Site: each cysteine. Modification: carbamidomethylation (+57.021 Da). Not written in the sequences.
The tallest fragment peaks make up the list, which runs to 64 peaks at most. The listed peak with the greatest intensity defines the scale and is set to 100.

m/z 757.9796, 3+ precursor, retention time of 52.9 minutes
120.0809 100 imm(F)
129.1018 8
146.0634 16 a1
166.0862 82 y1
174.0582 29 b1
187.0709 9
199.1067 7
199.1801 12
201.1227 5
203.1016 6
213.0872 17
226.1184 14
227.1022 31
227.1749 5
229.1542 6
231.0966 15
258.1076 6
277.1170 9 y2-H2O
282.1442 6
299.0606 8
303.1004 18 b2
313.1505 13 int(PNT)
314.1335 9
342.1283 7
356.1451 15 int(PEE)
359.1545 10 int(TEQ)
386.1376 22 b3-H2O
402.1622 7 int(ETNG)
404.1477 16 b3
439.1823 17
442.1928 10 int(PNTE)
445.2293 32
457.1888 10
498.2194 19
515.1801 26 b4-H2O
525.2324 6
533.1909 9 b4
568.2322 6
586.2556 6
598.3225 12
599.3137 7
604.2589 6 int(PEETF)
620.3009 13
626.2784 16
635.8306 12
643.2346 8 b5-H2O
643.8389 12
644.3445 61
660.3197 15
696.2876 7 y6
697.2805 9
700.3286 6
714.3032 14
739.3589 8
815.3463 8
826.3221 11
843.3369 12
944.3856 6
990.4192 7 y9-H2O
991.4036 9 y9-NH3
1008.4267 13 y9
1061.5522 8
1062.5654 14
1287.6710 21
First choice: [Acetyl]-METEQPEETFPNTETNGEF
Confidence: 0.90
Could also be: none found
Mods: acetylation on the N-terminus | Chemical formula: C96H138N22O40S | Calculated monoisotopic mass: 2270.9161 Da | Intensity explained: 45% | From protein: Heterogeneous nuclear ribonucleoprotein K (HNRNPK, P61978) | Measured neutral mass: 2270.917 Da | Order not fixed by the main ion series: Q5-F10, P11-T13, E14-E18

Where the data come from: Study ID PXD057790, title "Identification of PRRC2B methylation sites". The analysed material came from Homo sapiens. Anti-HA immunoprecipitation from HEK 293T cells; S-trap digestion with chymotrypsin, reduction and alkylation, Oasis HLB cleanup; nanoAcquity nanoLC on Q Exactive Plus, DDA Top10; Proteome Discoverer search for arginine methylation. The proteins had been digested by chymotrypsin. Ion dissociation was performed by HCD.